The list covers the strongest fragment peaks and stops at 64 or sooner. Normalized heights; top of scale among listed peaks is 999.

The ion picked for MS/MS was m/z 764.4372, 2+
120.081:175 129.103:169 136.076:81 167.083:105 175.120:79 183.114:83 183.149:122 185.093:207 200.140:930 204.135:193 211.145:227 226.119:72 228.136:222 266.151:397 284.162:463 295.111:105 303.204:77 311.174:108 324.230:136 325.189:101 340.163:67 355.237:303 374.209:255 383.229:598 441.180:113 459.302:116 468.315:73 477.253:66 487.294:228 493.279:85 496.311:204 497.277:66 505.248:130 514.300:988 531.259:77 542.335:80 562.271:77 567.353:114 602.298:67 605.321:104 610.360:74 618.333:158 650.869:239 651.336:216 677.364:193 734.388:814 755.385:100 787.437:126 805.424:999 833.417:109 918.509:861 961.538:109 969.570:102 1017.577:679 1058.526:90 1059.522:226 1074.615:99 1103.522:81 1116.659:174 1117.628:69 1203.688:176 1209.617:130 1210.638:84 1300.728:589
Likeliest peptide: NLPSVVIAGYPNVGK (prob. 99%)
Elemental formula: C70H114N18O20; Explained intensity: 70%; Bonds covered: 10 of 14; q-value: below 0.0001; Organism: Methanococcus maripaludis; Neutral mass: 1526.860 Da; Order not shown by the fragments: N1-L2, S4-V5, P11-N12, G14-K15
Explained peaks: 129.103 y1-H2O; 136.076 immonium Y; 167.083 int PS-H2O; 183.149 int LP-CO; 185.093 int PS; 200.140 a2; 204.135 y2; 211.145 int LP; 228.136 b2; 266.151 int PSV-H2O; 284.162 int PSV; 303.204 y3; 311.174 int PNV; 325.189 b3; 383.229 int PSVV; 493.279 b5-H2O; 496.311 int PSVVI; 497.277 y5-NH3; 514.300 y5; 567.353 int PSVVIA; 610.360 b6; 650.869 y13(2+); 677.364 y6; 734.388 y7; 805.424 y8; 918.509 y9; 1017.577 y10; 1203.688 y12; 1300.728 y13

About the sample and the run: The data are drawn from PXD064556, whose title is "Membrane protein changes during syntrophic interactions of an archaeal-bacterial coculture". The study's record names Nitratidesulfovibrio vulgaris str. Hildenborough and Methanococcus maripaludis S2. The sample: material: whole cells; medium: CCMA medium, anaerobic, 37 °C; time: stationary phase. Cleavage enzyme: trypsin. Peptides were fragmented with HCD and the spectra were recorded on Orbitrap Exploris 480.